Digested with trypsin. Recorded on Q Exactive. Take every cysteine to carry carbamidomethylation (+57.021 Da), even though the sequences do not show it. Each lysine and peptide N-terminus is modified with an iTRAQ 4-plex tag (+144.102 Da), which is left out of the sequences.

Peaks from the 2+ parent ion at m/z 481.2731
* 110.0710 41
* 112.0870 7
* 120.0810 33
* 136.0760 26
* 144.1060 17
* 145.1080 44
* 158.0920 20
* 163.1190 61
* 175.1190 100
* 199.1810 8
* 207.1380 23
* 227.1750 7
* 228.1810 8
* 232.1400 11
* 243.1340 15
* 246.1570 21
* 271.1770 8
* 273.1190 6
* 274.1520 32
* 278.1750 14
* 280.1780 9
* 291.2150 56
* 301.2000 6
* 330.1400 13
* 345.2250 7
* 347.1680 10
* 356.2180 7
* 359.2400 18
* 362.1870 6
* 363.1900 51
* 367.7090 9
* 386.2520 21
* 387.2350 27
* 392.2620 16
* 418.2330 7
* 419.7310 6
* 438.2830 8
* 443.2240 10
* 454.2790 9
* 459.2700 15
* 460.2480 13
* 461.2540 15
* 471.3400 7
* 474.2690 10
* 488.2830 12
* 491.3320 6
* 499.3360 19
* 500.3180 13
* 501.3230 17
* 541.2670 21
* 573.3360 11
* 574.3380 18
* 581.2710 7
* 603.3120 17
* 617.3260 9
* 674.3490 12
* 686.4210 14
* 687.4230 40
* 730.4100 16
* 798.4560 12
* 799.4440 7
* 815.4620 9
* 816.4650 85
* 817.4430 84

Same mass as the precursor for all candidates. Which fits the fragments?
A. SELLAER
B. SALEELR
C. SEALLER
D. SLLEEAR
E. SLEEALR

The answer is E.

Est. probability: 95%
Interpreted peaks:
mz,ion
112.0870,imm R-17
145.1080,whole tag
158.0920,y1-17
175.1190,y1
232.1400,b1
271.1770,y2-17
345.2250,b2
359.2400,y3
474.2690,b3
488.2830,y4
603.3120,b4
617.3260,y5
674.3490,b5
730.4100,y6